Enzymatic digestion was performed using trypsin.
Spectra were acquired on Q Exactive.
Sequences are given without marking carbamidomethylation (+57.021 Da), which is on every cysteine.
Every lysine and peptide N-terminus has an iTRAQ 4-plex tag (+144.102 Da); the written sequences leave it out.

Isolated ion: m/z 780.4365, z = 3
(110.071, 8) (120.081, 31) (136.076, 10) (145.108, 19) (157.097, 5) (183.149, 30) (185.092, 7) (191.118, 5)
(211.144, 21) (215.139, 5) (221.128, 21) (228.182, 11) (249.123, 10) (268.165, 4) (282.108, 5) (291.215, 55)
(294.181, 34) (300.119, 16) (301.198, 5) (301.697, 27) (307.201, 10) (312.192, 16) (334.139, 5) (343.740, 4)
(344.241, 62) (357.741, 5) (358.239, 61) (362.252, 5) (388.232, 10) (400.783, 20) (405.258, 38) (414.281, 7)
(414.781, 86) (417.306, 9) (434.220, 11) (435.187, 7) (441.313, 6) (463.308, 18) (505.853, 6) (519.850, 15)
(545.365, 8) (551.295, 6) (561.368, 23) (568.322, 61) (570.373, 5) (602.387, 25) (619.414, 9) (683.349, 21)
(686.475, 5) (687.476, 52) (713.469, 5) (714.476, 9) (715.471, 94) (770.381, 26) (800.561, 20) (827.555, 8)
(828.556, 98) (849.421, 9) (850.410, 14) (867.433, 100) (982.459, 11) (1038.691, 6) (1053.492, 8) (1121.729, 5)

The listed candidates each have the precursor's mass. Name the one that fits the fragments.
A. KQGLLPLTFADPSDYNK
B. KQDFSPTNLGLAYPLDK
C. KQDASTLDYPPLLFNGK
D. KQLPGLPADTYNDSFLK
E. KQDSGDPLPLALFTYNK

A (KQGLLPLTFADPSDYNK). Looking at matched b and y ions, we get 21 for A, 3 for B, 3 for C, 4 for D and 5 for E.

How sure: confident
Assigned peaks:
  120.081 immonium F
  136.076 immonium Y
  145.108 cleaved tag
  157.097 internal PS-CO
  183.149 internal LP-CO
  185.092 internal PS
  211.144 internal LP
  215.139 internal LT
  221.128 internal TF-CO
  249.123 internal TF
  282.108 internal DPS-H2O
  291.215 y1
  294.181 internal PLT-H2O
  300.119 internal DPS
  301.697 b3++
  312.192 internal PLT
  334.139 internal FAD
  358.239 b4++
  388.232 y2-NH3
  405.258 y2
  414.781 b5++
  417.306 b1
  434.220 y6++
  435.187 internal TFAD
  463.308 b6++
  519.850 b7++
  545.365 b2
  551.295 y3-NH3
  561.368 b8-H2O++
  568.322 y3
  570.373 b8++
  602.387 b3
  683.349 y4
  687.476 a4
  715.471 b4
  770.381 y5
  800.561 a5
  828.556 b5
  849.421 y6-H2O
  850.410 y6-NH3
  867.433 y6
  982.459 y7
  1038.691 b7
  1053.492 y8
  1121.729 b8-H2O